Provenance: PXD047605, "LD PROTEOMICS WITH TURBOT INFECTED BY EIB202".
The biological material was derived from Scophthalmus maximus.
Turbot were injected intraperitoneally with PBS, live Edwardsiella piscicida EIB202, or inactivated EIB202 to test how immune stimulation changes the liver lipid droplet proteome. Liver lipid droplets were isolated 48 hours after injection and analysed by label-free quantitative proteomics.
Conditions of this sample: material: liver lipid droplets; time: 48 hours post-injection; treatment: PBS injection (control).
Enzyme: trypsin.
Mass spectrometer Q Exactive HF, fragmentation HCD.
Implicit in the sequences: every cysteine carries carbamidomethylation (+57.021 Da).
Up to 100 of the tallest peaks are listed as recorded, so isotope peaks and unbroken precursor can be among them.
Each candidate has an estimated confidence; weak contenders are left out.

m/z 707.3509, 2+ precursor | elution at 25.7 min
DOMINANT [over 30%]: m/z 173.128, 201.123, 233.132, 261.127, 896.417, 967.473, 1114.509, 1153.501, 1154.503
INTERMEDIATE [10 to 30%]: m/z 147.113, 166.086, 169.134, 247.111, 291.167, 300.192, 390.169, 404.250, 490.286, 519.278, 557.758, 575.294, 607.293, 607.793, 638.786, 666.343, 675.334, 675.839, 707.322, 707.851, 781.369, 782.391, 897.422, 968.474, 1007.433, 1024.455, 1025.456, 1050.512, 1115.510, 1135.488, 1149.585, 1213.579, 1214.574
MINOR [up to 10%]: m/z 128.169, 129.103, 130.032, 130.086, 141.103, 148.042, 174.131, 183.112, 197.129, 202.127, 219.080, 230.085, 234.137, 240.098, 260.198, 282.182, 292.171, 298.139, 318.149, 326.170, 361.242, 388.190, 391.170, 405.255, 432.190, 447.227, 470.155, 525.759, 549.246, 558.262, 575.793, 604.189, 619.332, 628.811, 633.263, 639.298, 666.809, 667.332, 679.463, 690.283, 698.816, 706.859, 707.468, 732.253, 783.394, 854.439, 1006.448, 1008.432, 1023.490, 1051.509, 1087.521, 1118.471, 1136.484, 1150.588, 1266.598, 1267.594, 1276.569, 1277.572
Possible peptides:
  SIVM(+15.99)ANYEETIK | confident, 99%
Molecular formula: C61H100N14O22S; Bond coverage: 9 of 11; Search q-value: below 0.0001; Order not fixed by the main ion series: S1-I2, A5-N6
Labelled peaks:
| m/z | ion |
|---|---|
| 147.113 | y1 |
| 260.198 | y2 |
| 361.242 | y3 |
| 490.286 | y4 |
| 619.332 | y5 |
| 782.391 | y6 |
| 967.473 | y8 |
| 1114.509 | y9 |
| 557.758 | y9++ |
| 1213.579 | y10 |
| 607.293 | y10++ |
| 201.123 | b2 |
| 300.192 | b3 |
| 447.227 | b4 |
| 129.103 | y1-H2O |
| 130.086 | y1-NH3 |
| 1050.512 | y9-CH4SO |
| 525.759 | y9-CH4SO++ |
| 549.246 | y9-NH3++ |
| 1149.585 | y10-CH4SO |
| 575.294 | y10-CH4SO++ |
| 183.112 | b2-H2O |
| 282.182 | b3-H2O |
| 173.128 | a2 |
| 318.149 | int VM(+15.99)A |
| 432.190 | int VM(+15.99)AN |
| 174.131 | a2 iso1 |
| 202.127 | b2 iso1 |
| 558.262 | y9++ iso1 |
| 575.793 | y10-CH4SO++ iso1 |
| 607.793 | y10++ iso1 |
| 783.394 | y6 iso1 |
| 968.474 | y8 iso1 |
| 1051.509 | y9-CH4SO iso1 |
| 1115.510 | y9 iso1 |
| 1150.588 | y10-CH4SO iso1 |
| 1214.574 | y10 iso1 |
Apparently also in the isolation window: M(+15.99)IEQDDFDIGSK (2+), giving b2 261.127, y3 291.167, b3 390.169, y4 404.250, y5 519.278, y6 666.343, y7 781.369, y9 1024.455, y10 1153.501